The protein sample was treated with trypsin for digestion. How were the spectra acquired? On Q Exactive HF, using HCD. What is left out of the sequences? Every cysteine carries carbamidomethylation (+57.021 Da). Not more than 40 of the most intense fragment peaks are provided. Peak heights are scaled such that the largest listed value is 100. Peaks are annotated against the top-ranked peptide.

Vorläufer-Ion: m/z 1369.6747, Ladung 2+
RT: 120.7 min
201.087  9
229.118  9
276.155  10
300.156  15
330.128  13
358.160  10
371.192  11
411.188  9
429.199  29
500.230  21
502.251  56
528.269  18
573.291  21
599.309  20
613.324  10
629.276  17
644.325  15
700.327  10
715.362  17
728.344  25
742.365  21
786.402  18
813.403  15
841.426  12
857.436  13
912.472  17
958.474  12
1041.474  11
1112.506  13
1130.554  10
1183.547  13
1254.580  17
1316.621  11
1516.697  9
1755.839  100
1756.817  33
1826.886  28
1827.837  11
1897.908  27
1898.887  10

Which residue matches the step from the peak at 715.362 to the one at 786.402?
The gap comes to 71.040. The residue that fits is alanine (A), residue mass 71.037.

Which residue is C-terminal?
K, that is, lysine.

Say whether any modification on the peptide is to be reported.
None to report.

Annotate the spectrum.
y2 = 276.16; y4 = 502.25; y5 = 573.29; y6 = 644.33; y7 = 715.36; y8 = 786.40; y9 = 857.44; y10 = 958.47; y12 = 1130.55; y14 = 1316.62; y16 = 1516.70; y19 = 1755.84; y20 = 1826.89; y21 = 1897.91; b2 = 229.12; b3 = 358.16; b4 = 429.20; b5 = 528.27; b6 = 599.31; b7 = 728.34; b8 = 841.43; b9 = 912.47; b4-H2O = 411.19; internal EA = 201.09; internal EAV = 300.16; internal EEA = 330.13; internal EAVA = 371.19

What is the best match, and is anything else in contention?
VEEAVAEIAAPAAAEGETATAAAAAPEEK - very high

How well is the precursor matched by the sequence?
With a calculated m/z of 1369.6720, the error comes to +2.0 ppm.

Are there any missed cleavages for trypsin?
Zero missed sites.

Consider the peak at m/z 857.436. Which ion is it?
That's y9 at m/z 857.436, in other words the last 9 residues (AAAAAPEEK), charge 1+.